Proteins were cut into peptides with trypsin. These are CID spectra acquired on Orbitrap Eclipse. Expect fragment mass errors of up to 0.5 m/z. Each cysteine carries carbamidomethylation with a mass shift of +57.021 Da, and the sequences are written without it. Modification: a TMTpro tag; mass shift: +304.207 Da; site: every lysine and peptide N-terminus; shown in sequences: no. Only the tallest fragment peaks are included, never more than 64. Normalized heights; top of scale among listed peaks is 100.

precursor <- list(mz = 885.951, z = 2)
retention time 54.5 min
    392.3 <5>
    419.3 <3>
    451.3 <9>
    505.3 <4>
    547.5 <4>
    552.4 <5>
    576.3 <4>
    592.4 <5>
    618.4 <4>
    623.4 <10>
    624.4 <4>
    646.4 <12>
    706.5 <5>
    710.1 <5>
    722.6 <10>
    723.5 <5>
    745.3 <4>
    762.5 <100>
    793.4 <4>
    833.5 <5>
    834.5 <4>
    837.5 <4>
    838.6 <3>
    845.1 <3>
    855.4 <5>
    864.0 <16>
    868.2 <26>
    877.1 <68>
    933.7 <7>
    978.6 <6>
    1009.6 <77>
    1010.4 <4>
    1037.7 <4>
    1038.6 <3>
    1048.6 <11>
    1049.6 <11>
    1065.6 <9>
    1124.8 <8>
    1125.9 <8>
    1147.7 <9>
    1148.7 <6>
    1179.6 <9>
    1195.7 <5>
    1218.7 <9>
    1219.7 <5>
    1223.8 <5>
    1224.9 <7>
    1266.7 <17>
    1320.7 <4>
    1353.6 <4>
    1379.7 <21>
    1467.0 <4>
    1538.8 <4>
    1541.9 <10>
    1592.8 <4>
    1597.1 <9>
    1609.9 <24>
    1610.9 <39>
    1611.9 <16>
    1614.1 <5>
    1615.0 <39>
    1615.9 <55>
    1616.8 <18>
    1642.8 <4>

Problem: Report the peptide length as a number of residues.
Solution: Its length is 14 residues.

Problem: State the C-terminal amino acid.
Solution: R = arginine.

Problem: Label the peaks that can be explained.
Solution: 576.3 y6 | 762.5 y7 | 978.6 y9 | 1065.6 y10 | 1179.6 y11 | 1266.7 y12 | 1379.7 y13 | 392.3 b1 | 505.3 b2 | 592.4 b3 | 706.5 b4 | 793.4 b5 | 1009.6 b7 | 1195.7 b8 | 1597.1 b13 | 1048.6 y10-NH3 | 877.1 precursor-H2O 2+

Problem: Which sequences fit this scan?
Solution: SLSNSTDWGTTAAR
Confidence in the match: 0.99
Runners-up: none

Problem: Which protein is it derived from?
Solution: DUF349 domain-containing protein (DEJ46_32530, A0A5P2AZR3), residues 211 to 224.

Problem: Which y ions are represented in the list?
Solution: y6, y7, y9, y10, y11, y12 and y13.